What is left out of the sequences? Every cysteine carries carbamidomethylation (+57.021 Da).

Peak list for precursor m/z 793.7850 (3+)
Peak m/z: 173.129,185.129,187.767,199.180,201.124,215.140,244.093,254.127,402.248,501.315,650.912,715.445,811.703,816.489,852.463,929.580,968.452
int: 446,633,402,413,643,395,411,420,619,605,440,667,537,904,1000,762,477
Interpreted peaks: y7 at 816.489 | y8 at 929.580 | y6 at 715.445 | y3 at 402.248 | y4 at 501.315
Match: KPLVIIAEDVDGEALTTLVLNR
Assignment confidence: toss-up, 60%
Not ruled out: none
Precursor neutral mass: 2378.333 Da

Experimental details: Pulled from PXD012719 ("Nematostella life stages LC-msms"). Species: Nematostella vectensis. Cleavage enzyme: trypsin. Spectra from Q Exactive. The software merged each recognised isotope cluster into one peak at charge 1.